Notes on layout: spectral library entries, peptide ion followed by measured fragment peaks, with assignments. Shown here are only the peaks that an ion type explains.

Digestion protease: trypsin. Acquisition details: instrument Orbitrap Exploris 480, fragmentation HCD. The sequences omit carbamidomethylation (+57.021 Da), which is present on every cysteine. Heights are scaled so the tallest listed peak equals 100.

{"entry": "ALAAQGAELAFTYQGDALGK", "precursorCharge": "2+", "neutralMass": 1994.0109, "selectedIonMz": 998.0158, "mass_to_charge": [101.0707,120.0807,129.1021,136.0758,143.0813,147.1123,157.1339,185.1283,200.1031,204.1347,256.1653,257.1234,271.1389,299.2081,317.2195,327.2039,384.2228,388.2546,427.2635,455.2606,495.2545,503.2870,512.2825,560.3013,583.3201,671.3336,688.3632,695.3328,712.3637,825.4446,851.4243,896.4831,952.4724,953.4944,989.0076,1099.5403,1126.5900,1153.5535,1170.5828,1283.6669,1394.7010,1412.7079,1483.7413,1540.7642,1651.8032,1668.8328,1739.8754], "i": [10,5,7,19,9,6,19,39,11,27,72,12,26,12,12,33,15,15,12,20,9,6,11,29,14,7,26,5,36,18,37,15,63,20,5,92,10,6,100,62,7,46,27,88,13,17,7], "ion": ["immonium Q","immonium F","y1-18","immonium Y","AA internal","y1","a2","b2","AQ internal","y2","b3","AQG internal","AAQ internal","y3-18","y3","b4","LAAQ internal","y4","a5","b5","b6-17","y5","b6","y6","b7","y7-17","y7","b8-17","b8","b9","y8","b10","y9","y19-18^2","precursor-18^2","y10","b12-18","y11-17","y11","y12","y13-18","y13","y14","y15","y16-17","y16","y17"]}
Confidence: confident

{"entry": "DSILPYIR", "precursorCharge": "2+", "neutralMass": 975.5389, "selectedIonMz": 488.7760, "mass_to_charge": [136.0759,173.1290,175.0714,175.1187,185.0554,199.1808,201.1227,203.0661,227.1763,233.1293,261.1227,271.1769,274.6626,288.1559,288.2029,298.1394,316.1510,429.2315,451.2633,531.2927,548.3185,661.4031,774.4902], "i": [6,3,7,12,2,5,3,8,2,3,2,2,6,3,3,35,19,2,3,4,100,45,12], "ion": ["immonium Y","SI-28 internal","a2","y1","b2-18","IL-28 internal","SI internal","b2","IL internal","PY-28 internal","PY internal","y2-17","y4^2","a3","y2","b3-18","b3","b4","y3","y4-17","y4","y5","y6"]}
Confidence: confident

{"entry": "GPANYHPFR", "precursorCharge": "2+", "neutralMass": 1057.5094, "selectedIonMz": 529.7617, "mass_to_charge": [110.0712,112.0870,127.0864,136.0760,141.1024,155.0813,169.0970,175.1187,198.1251,208.1091,226.1182,283.1399,323.1356,340.1631,417.2076,419.2401,452.7266,475.2332,501.2517,503.2268,521.2456,556.2980,623.2651,640.2855,719.3603,833.4019,904.4423], "i": [21,4,49,7,6,49,6,39,6,12,21,6,6,11,9,100,5,10,9,8,30,60,7,25,37,49,51], "ion": ["immonium H","immonium R-17","a2","immonium Y","PA-28 internal","b2","PA internal","y1","a3","b3-18","b3","PAN internal","b4-17","b4","y6^2","y3","y7^2","a5","y8^2","b5","precursor-17^2","y4","b6-17","b6","y5","y6","y7"]}
Confidence: confident